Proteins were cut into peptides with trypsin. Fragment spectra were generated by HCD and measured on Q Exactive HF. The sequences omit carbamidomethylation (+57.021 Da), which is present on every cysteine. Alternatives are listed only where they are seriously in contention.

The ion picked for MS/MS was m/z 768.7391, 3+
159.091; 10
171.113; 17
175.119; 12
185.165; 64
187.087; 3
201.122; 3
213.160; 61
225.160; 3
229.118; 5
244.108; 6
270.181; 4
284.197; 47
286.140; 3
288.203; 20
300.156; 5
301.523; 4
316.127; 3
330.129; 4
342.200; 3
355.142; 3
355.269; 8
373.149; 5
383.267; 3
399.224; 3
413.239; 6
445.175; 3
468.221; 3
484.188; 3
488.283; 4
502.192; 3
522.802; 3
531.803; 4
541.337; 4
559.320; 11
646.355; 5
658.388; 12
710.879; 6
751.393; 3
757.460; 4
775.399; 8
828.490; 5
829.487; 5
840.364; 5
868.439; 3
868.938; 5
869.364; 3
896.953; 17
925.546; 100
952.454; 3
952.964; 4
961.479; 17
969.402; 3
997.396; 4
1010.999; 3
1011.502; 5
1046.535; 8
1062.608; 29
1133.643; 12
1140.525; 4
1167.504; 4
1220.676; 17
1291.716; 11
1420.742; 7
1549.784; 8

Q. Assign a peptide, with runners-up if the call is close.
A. LVAVEGWEEASAHPAVVAAELR (confidence 0.99)

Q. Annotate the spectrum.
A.
159.091	imm W
171.113	int(VA)
175.119	y1
185.165	a2
201.122	int(VE-28)
213.160	b2
229.118	int(VE)
244.108	int(GW)
270.181	int(VAV)
284.197	b3
286.140	int(VEG)
288.203	y2
300.156	int(AVE)
316.127	int(WE)
330.129	int(EEA)
355.142	int(EGW-18)
355.269	a4
373.149	int(EGW)
383.267	b4
399.224	int(VAVE)
445.175	int(WEE)
488.283	y4
502.192	int(EGWE)
522.802	y10-18^2
531.803	y10^2
559.320	y5
646.355	y13^2
658.388	y6
710.879	y14^2
757.460	y7
775.399	y15^2
828.490	y8
868.439	y16^2
868.938	y16^2 iso1
896.953	y17^2
925.546	y9
952.454	y18-18^2
952.964	y18-17^2
961.479	y18^2
1010.999	y19^2
1011.502	y19^2 iso1
1046.535	y20^2
1062.608	y10
1133.643	y11
1220.676	y12
1291.716	y13
1420.742	y14
1549.784	y15

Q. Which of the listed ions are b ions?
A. b2, b3 and b4.

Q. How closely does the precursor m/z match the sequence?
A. Error +1.9 ppm vs. calculated m/z 768.7376.

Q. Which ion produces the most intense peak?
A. The ion y9 accounts for m/z 925.546: the last 9 residues (PAVVAAELR), charge 1+.

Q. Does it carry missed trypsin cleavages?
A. None were missed.